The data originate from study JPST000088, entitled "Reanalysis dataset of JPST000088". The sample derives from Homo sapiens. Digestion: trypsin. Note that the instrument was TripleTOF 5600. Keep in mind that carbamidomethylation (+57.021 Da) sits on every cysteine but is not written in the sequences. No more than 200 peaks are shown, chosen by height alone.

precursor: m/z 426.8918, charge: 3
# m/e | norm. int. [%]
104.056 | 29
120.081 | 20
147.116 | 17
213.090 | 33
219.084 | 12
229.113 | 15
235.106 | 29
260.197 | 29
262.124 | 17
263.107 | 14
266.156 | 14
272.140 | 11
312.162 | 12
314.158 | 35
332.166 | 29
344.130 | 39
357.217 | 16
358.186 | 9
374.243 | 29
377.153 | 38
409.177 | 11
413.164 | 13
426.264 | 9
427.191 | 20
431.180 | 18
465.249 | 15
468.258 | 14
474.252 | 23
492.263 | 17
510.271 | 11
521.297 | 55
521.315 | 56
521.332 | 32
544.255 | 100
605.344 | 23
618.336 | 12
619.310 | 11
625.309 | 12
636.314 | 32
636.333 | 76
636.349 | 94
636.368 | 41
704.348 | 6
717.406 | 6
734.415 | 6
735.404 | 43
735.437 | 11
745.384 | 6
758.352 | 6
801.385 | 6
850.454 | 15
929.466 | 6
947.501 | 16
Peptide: ISMPDVDFNLK (0.99)
Mods: none | Calculated monoisotopic mass: 1277.6326 Da | Observed mass: 1277.654 Da
Marked peaks:
| m/z | ion |
|---|---|
| 544.26 | b5 |
| 636.33 | y5 |
| 521.32 | y4 |
| 735.40 | y6 |
| 344.13 | int(MPD) |
| 314.16 | b3-18 |
| 260.20 | y2 |
| 104.06 | Imm-M |
| 374.24 | y3 |
| 332.17 | b3 |
| 474.25 | y8^2+ |
| 120.08 | Imm-F |
| 147.12 | y1 |
| 357.22 | y3-17 |
| 947.50 | y8 |
| 850.45 | y7 |
| 465.25 | y8-18^2+ |
| 312.16 | int(PDV) |
| 618.34 | y5-18 |
| 625.31 | b6-18 |
| 619.31 | y5-17 |
| 717.41 | y6-18 |
| 758.35 | b7 |
| 929.47 | y8-18 |